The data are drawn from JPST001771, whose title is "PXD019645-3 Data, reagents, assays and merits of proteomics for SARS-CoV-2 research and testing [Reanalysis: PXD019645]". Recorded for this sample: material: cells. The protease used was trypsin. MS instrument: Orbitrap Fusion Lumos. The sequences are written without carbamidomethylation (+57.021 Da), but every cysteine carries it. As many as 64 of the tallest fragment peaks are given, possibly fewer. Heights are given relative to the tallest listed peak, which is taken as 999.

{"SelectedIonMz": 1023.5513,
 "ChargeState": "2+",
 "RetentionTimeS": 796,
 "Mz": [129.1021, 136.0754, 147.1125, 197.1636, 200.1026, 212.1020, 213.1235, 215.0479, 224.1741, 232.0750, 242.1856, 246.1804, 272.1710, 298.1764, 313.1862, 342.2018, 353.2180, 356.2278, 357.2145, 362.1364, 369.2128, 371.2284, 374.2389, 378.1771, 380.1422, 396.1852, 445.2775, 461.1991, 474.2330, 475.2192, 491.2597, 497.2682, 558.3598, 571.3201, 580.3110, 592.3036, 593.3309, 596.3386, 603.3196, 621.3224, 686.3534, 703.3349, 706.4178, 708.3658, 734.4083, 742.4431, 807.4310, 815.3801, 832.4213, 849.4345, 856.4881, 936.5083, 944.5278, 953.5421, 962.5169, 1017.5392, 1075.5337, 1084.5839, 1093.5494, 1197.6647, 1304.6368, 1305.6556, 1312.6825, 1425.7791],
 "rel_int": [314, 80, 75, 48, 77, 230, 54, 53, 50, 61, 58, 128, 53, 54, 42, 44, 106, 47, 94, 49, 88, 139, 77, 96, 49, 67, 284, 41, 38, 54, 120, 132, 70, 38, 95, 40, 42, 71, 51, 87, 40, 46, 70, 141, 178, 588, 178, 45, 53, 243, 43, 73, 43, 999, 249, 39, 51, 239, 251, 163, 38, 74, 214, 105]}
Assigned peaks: 147.1125 y1, 246.1804 y2, 374.2389 y3, 445.2775 y4, 558.3598 y5, 742.4431 y7, 856.4881 y8, 953.5421 y9, 1084.5839 y10, 1197.6647 y11, 1312.6825 y12, 1425.7791 y13, 242.1856 b2, 371.2284 b3, 621.3224 b5, 734.4083 b6, 849.4345 b7, 962.5169 b8, 1093.5494 b9, 129.1021 y1-H2O, 356.2278 y3-H2O, 357.2145 y3-NH3, 936.5083 y9-NH3, 224.1741 b2-H2O, 353.2180 b3-H2O, 593.3309 a5, 200.1026 int. AQ, 212.1020 int. PN, 298.1764 int. PSL, 313.1862 int. LAQ, 342.2018 int. LDL, 362.1364 int. ESY-H2O, 369.2128 int. PSLA, 380.1422 int. ESY, 396.1852 int. PNPS, 497.2682 int. PSLAQ, 580.3110 int. PNPSLA, 596.3386 int. PSLAQV, 136.0754 Y immonium
Peptide call: KLESYLDLMPNPSLAQVK, probability 99%
Mods: none
Mass error: +0.7 ppm
Backbone bonds with an ion: 14 of 17
Order not shown by the fragments: K1-L2, S4-Y5, P12-S13